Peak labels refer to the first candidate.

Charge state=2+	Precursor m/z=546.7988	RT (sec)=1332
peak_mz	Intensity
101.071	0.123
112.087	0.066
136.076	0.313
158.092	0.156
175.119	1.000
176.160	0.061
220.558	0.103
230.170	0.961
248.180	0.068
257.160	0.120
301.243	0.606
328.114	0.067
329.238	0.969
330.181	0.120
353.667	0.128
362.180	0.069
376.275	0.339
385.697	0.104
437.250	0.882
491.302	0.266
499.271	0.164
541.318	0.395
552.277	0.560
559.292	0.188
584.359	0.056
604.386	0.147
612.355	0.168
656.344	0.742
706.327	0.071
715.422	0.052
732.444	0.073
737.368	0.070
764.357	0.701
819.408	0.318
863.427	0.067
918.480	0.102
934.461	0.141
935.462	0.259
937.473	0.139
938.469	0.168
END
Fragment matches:
- y1 +R, 175.119
- y3 +YV, 437.250
- y4 +D, 552.277
- y6 +PD, 764.357
- b1 +[TMT6plex]-V, 329.238
- b3 +PD, 541.318
- b4 +D, 656.344
- b5 +Y, 819.408
- b6 +V, 918.480
- y1-NH3, 158.092
- y2-NH3, 257.160
- a1, 301.243
- int(PDD), 328.114
- R-NH3 immonium, 112.087
- Y immonium, 136.076
- intact tag, 230.170
Potential peptides: {"[TMT6plex]-VPDDYVR": "probable"}
Mods: a TMT 6/10/11-plex tag on the N-terminus
Molecular formula: C46[13C]4H78N11[15N]O15
Theoretical neutral mass: 1091.5814 Da
Explained intensity: 72%
Protein: Adenylyl-sulfate reductase subunit alpha (DQK91_00230, A0A6P1ZPA3)
Location: 85-91
Taxon: Oceanidesulfovibrio marinus
Precursor neutral mass: 1091.583 Da
Order taken from the database: P2-D3

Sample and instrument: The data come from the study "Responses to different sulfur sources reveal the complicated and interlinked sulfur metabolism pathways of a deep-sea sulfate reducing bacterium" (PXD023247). Organism(s): Oceanidesulfovibrio marinus. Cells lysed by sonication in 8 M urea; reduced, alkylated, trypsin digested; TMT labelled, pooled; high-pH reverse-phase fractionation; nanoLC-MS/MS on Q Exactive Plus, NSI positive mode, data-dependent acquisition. The sample: run type: fraction series; strain: CS1; material: cells. Peptides were generated by digestion with trypsin. The peptide ions were fragmented by HCD; the mass spectrometer was Q Exactive Plus.